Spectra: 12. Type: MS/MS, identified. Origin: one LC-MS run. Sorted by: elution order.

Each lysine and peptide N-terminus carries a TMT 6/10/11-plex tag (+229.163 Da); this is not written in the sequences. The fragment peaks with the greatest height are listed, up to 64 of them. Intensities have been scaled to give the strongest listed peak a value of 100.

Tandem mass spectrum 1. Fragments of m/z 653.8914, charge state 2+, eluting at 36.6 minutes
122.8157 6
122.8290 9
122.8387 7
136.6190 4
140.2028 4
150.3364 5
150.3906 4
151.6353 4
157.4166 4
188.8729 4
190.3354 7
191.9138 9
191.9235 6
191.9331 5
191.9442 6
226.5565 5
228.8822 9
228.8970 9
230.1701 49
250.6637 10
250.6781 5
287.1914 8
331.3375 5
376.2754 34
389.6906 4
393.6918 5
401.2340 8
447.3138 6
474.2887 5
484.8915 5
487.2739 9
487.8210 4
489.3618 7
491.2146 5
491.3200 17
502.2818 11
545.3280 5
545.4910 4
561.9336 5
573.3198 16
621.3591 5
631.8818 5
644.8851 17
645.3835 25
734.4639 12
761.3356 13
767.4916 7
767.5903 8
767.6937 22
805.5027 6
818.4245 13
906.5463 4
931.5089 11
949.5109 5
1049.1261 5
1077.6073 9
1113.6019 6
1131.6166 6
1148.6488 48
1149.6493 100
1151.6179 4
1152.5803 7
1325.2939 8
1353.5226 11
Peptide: GNTAGSTIK, 0.99
Formula: C50[13C]8H101N13[15N]2O18; Theoretical neutral mass: 1305.7658 Da; Matched intensity: 33%; Bonds covered: 6 of 8; Stretches of unproven order: G5-T7
Matched peaks: cleaved tag 230.1701; y1 376.2754; prec-NH3(2+) 645.3835; prec-H2O(2+) 644.8851; b4 573.3198; b7 818.4245; y5 734.4639; b3 502.2818; b8 931.5089; b1 287.1914; b2 401.2340; y2 489.3618; y6 805.5027; a4 545.3280; a3 474.2887; y7 906.5463

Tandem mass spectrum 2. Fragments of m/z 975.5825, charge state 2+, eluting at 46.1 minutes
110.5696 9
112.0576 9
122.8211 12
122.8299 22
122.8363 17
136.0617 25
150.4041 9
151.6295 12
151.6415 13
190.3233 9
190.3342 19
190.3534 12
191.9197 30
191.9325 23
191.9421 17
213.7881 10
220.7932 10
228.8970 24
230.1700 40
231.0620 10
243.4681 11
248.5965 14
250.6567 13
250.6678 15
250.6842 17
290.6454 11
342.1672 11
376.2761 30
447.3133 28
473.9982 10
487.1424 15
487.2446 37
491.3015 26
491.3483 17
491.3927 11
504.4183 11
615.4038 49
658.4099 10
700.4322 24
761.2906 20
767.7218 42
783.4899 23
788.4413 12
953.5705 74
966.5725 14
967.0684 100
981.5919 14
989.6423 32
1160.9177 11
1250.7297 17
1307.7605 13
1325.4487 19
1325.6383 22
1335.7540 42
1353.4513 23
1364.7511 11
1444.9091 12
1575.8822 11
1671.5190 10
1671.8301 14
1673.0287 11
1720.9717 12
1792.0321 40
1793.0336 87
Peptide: GVASRPATPTPAPAAK, 0.90
Formula: C81[13C]8H150N22[15N]2O24; Theoretical neutral mass: 1949.1464 Da; Matched intensity: 30%; Bonds covered: 6 of 15; Stretches of unproven order: G1-R5, P6-T8, P9-T10, P11-A12, P13-A14
Matched peaks: prec-NH3(2+) 967.0684; y4 615.4038; b12 1335.7540; cleaved tag 230.1700; y1 376.2761; y2 447.3133; y8(2+) 491.3015; b5 700.4322; y6 783.4899; y11 1250.7297; prec-H2O(2+) 966.5725; y8 981.5919; a12 1307.7605

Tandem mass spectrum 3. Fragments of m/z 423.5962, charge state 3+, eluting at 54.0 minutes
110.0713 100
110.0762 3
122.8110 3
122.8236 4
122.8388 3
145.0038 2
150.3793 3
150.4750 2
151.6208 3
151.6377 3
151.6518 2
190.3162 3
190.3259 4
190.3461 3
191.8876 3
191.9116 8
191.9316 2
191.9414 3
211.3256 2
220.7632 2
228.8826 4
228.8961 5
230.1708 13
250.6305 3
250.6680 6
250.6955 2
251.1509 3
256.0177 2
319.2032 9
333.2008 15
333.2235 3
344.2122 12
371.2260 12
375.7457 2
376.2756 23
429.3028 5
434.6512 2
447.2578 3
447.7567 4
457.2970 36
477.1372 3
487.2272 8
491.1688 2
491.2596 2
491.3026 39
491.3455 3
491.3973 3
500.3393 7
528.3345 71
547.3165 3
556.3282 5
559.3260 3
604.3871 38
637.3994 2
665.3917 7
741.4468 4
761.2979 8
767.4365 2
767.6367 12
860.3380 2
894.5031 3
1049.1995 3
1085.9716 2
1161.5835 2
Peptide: NLAHLDK, 0.99
Formula: C51[13C]8H99N13[15N]2O15; Theoretical neutral mass: 1267.7654 Da; Matched intensity: 70%; Bonds covered: 6 of 6; Stretches of unproven order: none
Matched peaks: imm H 110.0713; b3 528.3345; y2 491.3026; y3 604.3871; b2 457.2970; y1 376.2756; b4(2+) 333.2008; cleaved tag 230.1708; y4(2+) 371.2260; b1 344.2122; b4 665.3917; a3 500.3393; a2 429.3028; y4 741.4468; b6(2+)+i 447.7567; b6(2+) 447.2578; HL internal 251.1509; a4 637.3994

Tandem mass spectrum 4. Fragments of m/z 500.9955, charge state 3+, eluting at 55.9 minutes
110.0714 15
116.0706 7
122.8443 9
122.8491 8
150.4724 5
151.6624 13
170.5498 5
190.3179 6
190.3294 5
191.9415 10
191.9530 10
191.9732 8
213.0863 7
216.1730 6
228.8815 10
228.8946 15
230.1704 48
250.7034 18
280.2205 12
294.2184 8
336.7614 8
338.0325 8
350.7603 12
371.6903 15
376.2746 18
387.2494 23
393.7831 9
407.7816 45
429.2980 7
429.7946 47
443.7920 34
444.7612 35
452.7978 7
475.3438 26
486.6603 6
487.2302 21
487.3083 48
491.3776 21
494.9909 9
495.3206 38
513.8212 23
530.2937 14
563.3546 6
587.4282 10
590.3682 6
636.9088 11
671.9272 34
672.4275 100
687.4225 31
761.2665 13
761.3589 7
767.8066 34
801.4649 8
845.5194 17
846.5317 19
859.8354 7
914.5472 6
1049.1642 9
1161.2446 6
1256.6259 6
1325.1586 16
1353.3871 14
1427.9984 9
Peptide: KINPDVK, 0.99
Formula: C60[13C]12H124N13[15N]3O17; Theoretical neutral mass: 1499.9644 Da; Matched intensity: 28%; Bonds covered: 6 of 6; Stretches of unproven order: none
Matched peaks: cleaved tag 230.1704; b3(2+) 407.7816; prec-NH3(3+) 495.3206; y4 687.4225; y2 475.3438; b5(2+) 513.8212; y1 376.2746; b2(2+) 350.7603; b1 587.4282; prec-H2O(3+) 494.9909; b1(2+) 294.2184; y5 801.4649; b6(2+) 563.3546; y6 914.5472; y3 590.3682

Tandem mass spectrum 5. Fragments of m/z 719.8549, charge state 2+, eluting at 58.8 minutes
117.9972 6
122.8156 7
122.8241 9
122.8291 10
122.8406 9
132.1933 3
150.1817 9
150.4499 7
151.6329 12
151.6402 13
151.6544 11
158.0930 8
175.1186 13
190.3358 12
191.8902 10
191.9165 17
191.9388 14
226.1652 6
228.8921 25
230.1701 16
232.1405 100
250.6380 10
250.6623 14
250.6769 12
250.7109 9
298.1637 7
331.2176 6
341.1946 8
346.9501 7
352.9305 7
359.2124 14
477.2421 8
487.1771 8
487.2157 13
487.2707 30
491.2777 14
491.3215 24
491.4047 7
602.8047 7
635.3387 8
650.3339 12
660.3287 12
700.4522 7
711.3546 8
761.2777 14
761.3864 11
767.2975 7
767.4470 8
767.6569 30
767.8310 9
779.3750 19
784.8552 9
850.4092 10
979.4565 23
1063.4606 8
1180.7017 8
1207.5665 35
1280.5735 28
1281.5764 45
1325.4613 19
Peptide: EQYEAEIDGR, 0.99
Formula: C58[13C]4H96N15[15N]O23; Theoretical neutral mass: 1437.6939 Da; Matched intensity: 36%; Bonds covered: 8 of 9; Stretches of unproven order: I7-D8
Matched peaks: y2 232.1405; b8 1207.5665; b2 487.2707; b6 979.4565; b4 779.3750; cleaved tag 230.1701; b1 359.2124; y1 175.1186; y6 660.3287; b3 650.3339; b5 850.4092; y1-NH3 158.0930; y9-NH3 1063.4606; a1 331.2176

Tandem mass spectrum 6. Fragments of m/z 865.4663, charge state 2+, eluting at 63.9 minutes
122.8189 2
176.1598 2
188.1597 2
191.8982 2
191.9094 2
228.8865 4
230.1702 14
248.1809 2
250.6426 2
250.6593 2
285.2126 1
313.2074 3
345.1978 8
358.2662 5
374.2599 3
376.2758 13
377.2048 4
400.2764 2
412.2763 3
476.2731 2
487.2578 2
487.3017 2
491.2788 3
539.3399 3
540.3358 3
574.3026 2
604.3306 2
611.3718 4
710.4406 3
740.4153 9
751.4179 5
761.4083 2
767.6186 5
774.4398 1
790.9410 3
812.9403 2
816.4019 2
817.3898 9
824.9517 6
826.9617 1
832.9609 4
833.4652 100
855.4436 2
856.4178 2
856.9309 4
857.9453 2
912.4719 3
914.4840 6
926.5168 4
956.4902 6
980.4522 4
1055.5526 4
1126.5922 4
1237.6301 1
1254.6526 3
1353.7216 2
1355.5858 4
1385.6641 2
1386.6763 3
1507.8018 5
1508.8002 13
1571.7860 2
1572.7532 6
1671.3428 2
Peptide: M(ox)VQAVTDSNYK, 0.99
Formula: C69[13C]8H126N16[15N]2O24S; Theoretical neutral mass: 1728.9122 Da; Matched intensity: 58%; Bonds covered: 9 of 10; Stretches of unproven order: S8-N9
Matched peaks: prec-CH4SO(2+) 833.4652; cleaved tag 230.1702; y1 376.2758; y4 740.4153; y6 956.4902; y1-H2O 358.2662; b7-CH4SO 926.5168; b4-CH4SO 611.3718; b1 377.2048; y7 1055.5526; y8 1126.5922; b3-CH4SO 540.3358; b5-CH4SO 710.4406; y9 1254.6526; y2 539.3399; b2-CH4SO 412.2763; y10 1353.7216; b2 476.2731; y5 855.4436; b3 604.3306; b5 774.4398; y9-NH3 1237.6301

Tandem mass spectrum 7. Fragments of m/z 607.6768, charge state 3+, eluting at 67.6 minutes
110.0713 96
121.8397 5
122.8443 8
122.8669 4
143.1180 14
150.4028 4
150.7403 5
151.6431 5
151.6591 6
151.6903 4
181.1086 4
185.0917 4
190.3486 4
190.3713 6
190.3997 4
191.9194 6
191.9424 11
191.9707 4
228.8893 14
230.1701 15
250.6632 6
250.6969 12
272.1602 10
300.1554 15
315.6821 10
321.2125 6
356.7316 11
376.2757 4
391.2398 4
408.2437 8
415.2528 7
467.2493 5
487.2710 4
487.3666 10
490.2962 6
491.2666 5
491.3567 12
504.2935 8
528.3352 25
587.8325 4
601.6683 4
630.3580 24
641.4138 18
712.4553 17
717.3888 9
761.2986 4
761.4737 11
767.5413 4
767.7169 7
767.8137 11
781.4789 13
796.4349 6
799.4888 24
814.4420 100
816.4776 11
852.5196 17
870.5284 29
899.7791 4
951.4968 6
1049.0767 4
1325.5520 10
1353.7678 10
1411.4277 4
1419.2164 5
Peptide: NAIIASAHPSPLSASR, 0.99
Formula: C76[13C]4H134N23[15N]O24; Theoretical neutral mass: 1820.0107 Da; Matched intensity: 59%; Bonds covered: 9 of 15; Stretches of unproven order: N1-A2, P11-R16
Matched peaks: y8 814.4420; imm H 110.0713; b7 870.5284; b3 528.3352; b6 799.4888; y6 630.3580; b4 641.4138; b7-H2O 852.5196; b5 712.4553; cleaved tag 230.1701; b6-H2O 781.4789; y6(2+) 315.6821; IAS internal 272.1602; y7 717.3888; b8(2+) 504.2935; b2 415.2528; y9 951.4968; y8-H2O 796.4349; y9-H2O(2+) 467.2493; PS internal 185.0917; prec-H2O(3+) 601.6683

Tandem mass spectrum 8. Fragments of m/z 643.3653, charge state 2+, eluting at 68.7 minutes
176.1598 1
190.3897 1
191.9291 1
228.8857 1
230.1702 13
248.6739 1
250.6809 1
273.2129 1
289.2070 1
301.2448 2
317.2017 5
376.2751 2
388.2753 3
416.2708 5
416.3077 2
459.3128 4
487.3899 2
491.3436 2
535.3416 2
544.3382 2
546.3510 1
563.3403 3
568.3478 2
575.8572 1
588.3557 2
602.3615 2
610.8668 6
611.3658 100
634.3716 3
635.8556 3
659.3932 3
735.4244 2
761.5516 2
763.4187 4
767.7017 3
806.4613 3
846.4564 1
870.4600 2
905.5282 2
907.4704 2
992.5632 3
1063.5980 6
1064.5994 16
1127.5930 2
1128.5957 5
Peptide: SVFAEM(ox)K, 0.90
Formula: C52[13C]8H98N10[15N]2O16S; Theoretical neutral mass: 1284.7154 Da; Matched intensity: 69%; Bonds covered: 6 of 6; Stretches of unproven order: none
Matched peaks: prec-CH4SO(2+) 611.3658; cleaved tag 230.1702; b2 416.2708; b1 317.2017; b5 763.4187; y2-CH4SO 459.3128; a2 388.2753; y5-CH4SO 806.4613; b4 634.3716; b3 563.3403; y4-CH4SO 659.3932; a3 535.3416; y1 376.2751; y3-CH4SO 588.3557; a5 735.4244; y6-CH4SO 905.5282; y5 870.4600; b6-CH4SO 846.4564; a1 289.2070

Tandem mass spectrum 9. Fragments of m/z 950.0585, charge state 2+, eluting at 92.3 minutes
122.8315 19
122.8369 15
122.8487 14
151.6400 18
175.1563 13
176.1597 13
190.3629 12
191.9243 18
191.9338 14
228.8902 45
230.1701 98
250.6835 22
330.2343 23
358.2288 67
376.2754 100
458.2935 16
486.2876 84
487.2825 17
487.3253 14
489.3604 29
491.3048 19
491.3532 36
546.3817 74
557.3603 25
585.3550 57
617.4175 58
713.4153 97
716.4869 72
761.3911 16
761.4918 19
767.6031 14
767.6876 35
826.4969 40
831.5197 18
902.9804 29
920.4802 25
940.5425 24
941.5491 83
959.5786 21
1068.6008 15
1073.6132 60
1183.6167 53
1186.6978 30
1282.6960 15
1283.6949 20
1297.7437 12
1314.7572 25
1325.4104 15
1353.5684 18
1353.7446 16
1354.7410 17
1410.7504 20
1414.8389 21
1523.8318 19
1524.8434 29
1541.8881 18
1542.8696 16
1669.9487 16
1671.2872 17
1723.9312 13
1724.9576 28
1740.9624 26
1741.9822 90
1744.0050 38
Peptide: QQVQINQDVAGLK, 0.99
Formula: C77[13C]8H145N21[15N]2O25; Theoretical neutral mass: 1898.0991 Da; Matched intensity: 65%; Bonds covered: 12 of 12; Stretches of unproven order: none
Matched peaks: y1 376.2754; cleaved tag 230.1701; b4 713.4153; b2 486.2876; prec-NH3(2+) 941.5491; y3 546.3817; y5 716.4869; b1 358.2288; y8 1073.6132; y4 617.4175; b3 585.3550; b8 1183.6167; b5 826.4969; y9 1186.6978; b12+i 1524.8434; y2 489.3604; a3 557.3603; y10 1314.7572; b6 940.5425; a1 330.2343; y7 959.5786; b11 1410.7504; b9+i 1283.6949; b12 1523.8318; y12 1541.8881; y6 831.5197; b10+i 1354.7410; a2 458.2935; b10 1353.7446; b9 1282.6960; b7 1068.6008; y10-NH3 1297.7437

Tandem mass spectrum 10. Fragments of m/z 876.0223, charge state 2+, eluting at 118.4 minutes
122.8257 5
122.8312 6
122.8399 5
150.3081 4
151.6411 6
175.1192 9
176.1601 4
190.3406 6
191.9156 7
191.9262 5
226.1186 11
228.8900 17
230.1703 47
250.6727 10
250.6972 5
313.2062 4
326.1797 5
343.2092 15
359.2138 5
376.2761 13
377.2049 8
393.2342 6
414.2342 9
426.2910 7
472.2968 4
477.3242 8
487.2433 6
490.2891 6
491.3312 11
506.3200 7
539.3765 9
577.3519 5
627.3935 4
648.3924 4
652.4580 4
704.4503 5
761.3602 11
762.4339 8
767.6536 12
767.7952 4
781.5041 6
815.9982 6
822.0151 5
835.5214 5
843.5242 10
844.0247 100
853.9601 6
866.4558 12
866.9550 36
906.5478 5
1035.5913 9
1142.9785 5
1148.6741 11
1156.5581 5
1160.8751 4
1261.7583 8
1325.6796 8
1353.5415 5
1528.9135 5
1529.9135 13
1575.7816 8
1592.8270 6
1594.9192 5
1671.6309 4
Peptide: M(ox)ILLETTNLTK, 0.90
Formula: C72[13C]8H141N15[15N]2O23S; Theoretical neutral mass: 1750.0316 Da; Matched intensity: 40%; Bonds covered: 8 of 10; Stretches of unproven order: N8-L9
Matched peaks: prec-CH4SO(2+) 844.0247; cleaved tag 230.1703; y1 376.2761; y8 1148.6741; y7 1035.5913; b3-CH4SO 539.3765; y9 1261.7583; y2 477.3242; b1 377.2049; b2-CH4SO 426.2910; b5-CH4SO 781.5041; b2 490.2891; y6 906.5478; y4 704.4503; b4-CH4SO 652.4580

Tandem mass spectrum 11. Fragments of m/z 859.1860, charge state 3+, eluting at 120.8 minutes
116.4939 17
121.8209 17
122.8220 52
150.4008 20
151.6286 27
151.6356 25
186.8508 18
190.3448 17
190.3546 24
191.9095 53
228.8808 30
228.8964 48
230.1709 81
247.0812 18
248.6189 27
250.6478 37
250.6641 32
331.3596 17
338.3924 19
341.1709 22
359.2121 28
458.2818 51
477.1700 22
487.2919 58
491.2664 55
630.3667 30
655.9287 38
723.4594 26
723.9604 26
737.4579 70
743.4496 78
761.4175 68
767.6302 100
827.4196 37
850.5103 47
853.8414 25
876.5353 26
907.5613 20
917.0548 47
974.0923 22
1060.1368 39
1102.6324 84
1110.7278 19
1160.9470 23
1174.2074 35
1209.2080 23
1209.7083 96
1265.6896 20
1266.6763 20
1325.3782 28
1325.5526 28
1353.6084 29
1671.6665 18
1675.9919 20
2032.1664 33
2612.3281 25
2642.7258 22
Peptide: EVTALPLKYPEISTAQK, 0.90
Formula: C110[13C]12H202N23[15N]3O33; Theoretical neutral mass: 2574.5241 Da; Matched intensity: 29%; Bonds covered: 7 of 16; Stretches of unproven order: T3-A4, P6-K8, P10-E11, I12-K17
Matched peaks: y8 1102.6324; cleaved tag 230.1709; b5 743.4496; b9(2+) 737.4579; b2 458.2818; b11(2+) 850.5103; y12(2+) 917.0548; b8(2+) 655.9287; b4 630.3667; b1 359.2121; y6 876.5353; y9 1265.6896

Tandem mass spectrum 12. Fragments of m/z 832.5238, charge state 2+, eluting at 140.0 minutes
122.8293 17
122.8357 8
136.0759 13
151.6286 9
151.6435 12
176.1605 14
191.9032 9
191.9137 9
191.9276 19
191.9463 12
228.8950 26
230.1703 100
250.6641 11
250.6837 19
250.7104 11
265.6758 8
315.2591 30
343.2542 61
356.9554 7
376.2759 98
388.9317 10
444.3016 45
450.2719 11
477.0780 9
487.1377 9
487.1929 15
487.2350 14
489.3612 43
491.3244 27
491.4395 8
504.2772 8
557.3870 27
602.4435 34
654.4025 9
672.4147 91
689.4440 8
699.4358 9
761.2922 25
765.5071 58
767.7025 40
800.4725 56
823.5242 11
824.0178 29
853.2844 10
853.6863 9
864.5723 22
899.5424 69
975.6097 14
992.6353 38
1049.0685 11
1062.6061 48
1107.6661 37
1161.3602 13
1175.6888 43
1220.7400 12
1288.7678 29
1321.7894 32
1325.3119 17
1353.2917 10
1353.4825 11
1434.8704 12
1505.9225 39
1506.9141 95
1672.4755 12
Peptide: LTLDQVYLIK, 0.99
Formula: C73[13C]8H136N14[15N]2O20; Theoretical neutral mass: 1663.0326 Da; Matched intensity: 63%; Bonds covered: 9 of 9; Stretches of unproven order: none
Matched peaks: cleaved tag 230.1703; y1 376.2759; b4 672.4147; b6 899.5424; b1 343.2542; y4 765.5071; b5 800.4725; b7 1062.6061; b2 444.3016; b8 1175.6888; y2 489.3612; y6 992.6353; y7 1107.6661; y3 602.4435; y9 1321.7894; a1 315.2591; prec-NH3(2+) 824.0178; b9 1288.7678; b3 557.3870; y5 864.5723; y6-NH3 975.6097; imm Y 136.0759; y8 1220.7400; prec-H2O(2+) 823.5242; b4-H2O 654.4025

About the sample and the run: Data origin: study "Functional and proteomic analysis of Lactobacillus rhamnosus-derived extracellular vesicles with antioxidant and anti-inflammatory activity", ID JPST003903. Sample source (organism): Lacticaseibacillus rhamnosus. The study compares the proteomes of naturally secreted extracellular vesicles (EVs) and artificially generated cell-derived vesicles (CDVs) from a water kefir isolate of Lactobacillus rhamnosus. The vesicle types were also compared in antioxidant and anti-inflammatory cell assays. Six samples were TMT 6-plex labelled and pooled into one LC-MS/MS run. Conditions of this sample: strain: BS-Pro-8 (KCTC 15876BP); material: bacterial vesicles (extracellular vesicles and cell-derived vesicles, pooled); method: TMT 6-plex, nano-LC C18, Orbitrap Exploris 480; tmt channels: extracellular vesicles and cell-derived vesicles. Digestion was done with trypsin. Precursor fragmentation: HCD.